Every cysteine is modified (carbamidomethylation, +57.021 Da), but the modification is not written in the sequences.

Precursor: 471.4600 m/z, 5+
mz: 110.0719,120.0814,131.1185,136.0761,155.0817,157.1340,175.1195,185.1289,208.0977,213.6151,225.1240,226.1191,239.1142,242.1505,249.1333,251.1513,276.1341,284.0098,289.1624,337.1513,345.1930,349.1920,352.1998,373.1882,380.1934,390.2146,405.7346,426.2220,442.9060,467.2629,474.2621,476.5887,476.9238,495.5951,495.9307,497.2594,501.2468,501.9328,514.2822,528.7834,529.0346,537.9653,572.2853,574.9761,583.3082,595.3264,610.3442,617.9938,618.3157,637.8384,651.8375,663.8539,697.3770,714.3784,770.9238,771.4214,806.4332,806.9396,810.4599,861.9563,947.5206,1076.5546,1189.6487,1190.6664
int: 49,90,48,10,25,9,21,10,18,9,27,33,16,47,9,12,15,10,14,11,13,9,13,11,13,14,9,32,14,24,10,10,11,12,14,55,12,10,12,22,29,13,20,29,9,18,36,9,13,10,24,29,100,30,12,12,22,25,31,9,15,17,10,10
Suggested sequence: LQPGAFQALTHLEHLSLAHNR, probability 99%
Mods: none
Calculated mass: 2352.2451 Da
Error: +7.9 ppm
Share of listed intensity explained: 73%
Bonds covered: 16 of 20
Protein: Transforming growth factor beta activator LRRC32 (LRRC32, Q14392)
Position in protein: 88-108
Organism: Homo sapiens
Measured neutral mass: 2352.264 Da
Ion assignments:
m/z 110.0719: imm. H
m/z 120.0814: imm. F
m/z 155.0817: internal PG
m/z 157.1340: internal AL-28
m/z 175.1195: y1
m/z 185.1289: internal AL
m/z 213.6151: y3^2
m/z 225.1240: b2-17
m/z 226.1191: internal QP
m/z 239.1142: internal TH
m/z 242.1505: b2
m/z 249.1333: y4^2
m/z 251.1513: internal HL
m/z 276.1341: internal FQ
m/z 289.1624: y2
m/z 349.1920: y6^2
m/z 352.1998: internal LTH
m/z 373.1882: internal PGAF
m/z 380.1934: internal HLE
m/z 405.7346: y7^2
m/z 426.2220: y3
m/z 442.9060: y11^3
m/z 467.2629: b5
m/z 474.2621: y8^2
m/z 476.5887: y12^3
m/z 476.9238: y12^3 isotope
m/z 497.2594: y4
m/z 501.2468: internal PGAFQ
m/z 514.2822: y13^3
m/z 537.9653: y14^3
m/z 572.2853: internal PGAFQA
m/z 595.3264: y10^2
m/z 610.3442: y5
m/z 663.8539: y11^2
m/z 697.3770: y6
m/z 714.3784: y12^2
m/z 770.9238: y13^2
m/z 771.4214: y13^2 isotope
m/z 810.4599: y7
m/z 861.9563: y15-17^2
m/z 947.5206: y8
m/z 1076.5546: y9
m/z 1189.6487: y10

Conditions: The sample is from Homo sapiens. Fragmentation: HCD.